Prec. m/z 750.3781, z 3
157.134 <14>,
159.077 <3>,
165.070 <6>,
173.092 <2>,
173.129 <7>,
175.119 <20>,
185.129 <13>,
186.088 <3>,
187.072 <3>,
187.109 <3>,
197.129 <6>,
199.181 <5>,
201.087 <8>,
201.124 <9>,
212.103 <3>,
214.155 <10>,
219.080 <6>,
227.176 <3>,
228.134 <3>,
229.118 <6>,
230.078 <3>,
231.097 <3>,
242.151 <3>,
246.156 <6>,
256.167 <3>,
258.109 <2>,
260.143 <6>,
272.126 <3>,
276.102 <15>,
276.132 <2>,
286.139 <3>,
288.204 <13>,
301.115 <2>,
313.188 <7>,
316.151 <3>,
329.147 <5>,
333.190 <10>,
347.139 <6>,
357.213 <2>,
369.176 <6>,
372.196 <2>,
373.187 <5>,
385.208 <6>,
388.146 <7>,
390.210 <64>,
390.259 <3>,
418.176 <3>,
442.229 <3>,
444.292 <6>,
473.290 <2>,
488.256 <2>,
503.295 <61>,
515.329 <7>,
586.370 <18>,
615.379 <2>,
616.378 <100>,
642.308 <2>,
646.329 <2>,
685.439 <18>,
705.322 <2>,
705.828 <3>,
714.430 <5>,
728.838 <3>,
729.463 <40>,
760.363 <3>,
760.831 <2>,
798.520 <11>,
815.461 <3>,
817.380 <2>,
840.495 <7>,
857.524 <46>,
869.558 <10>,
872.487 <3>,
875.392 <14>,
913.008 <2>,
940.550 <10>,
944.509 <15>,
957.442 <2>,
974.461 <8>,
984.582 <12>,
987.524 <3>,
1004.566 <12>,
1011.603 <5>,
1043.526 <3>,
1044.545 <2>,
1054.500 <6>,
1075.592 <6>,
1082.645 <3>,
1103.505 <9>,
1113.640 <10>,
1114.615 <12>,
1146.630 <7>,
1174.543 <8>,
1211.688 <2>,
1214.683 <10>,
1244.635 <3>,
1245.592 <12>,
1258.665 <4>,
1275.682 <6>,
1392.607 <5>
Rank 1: MKDLSANDVEAAM(+15.99)QIILGSAR (99%)
Modifications: oxidation on M13
Chemical formula: C93H161N27O33S2
Monoisotopic mass: 2248.1192 Da
Mass error: -3.0 ppm
Matched intensity: 67%
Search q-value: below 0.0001
Source protein: Large ribosomal subunit protein uL11 (rplK, A1B011)
Fragment ions:
616.378  y6
390.210  y4
503.295  y5
857.524  y8
729.463  y7
175.119  y1
276.102  internal M(+15.99)Q
875.392  b8
1245.592  b12
1004.566  y9
333.190  y3
214.155  internal QI-CO
1103.505  b10
201.124  internal LS
974.461  b9
1174.543  b11
201.087  internal EA
388.146  internal SAND
840.495  y8-NH3
173.129  internal LS-CO
1146.630  y11
1075.592  y10
1275.682  y12
347.139  internal AM(+15.99)Q
260.143  b2
219.080  internal AM(+15.99)
229.118  internal DL
246.156  y2
199.181  internal II-CO
1011.603  y10-CH4SO
329.147  internal NDV
1392.607  b13
373.187  y4-NH3
1258.665  y12-NH3
242.151  internal QI
418.176  internal AAM(+15.99)Q
316.151  internal DLS
227.176  internal II
760.363  b7
272.126  internal EAA
186.088  internal AN
230.078  internal ND
987.524  y9-NH3
159.077  internal SA
357.213  internal KDL
372.196  y4-H2O
301.115  internal AND
760.831  b14²⁺
957.442  b9-NH3
646.329  b6
817.380  b15²⁺
488.256  b4
173.092  internal EA-CO

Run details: The material is from Paracoccus denitrificans PD1222. Sample details: strain: PD1222; material: cells; time: mid-exponential phase; extract: SDS lysate, tryptic peptides (SP3). Digestion enzyme: trypsin. The spectra were recorded on Q Exactive.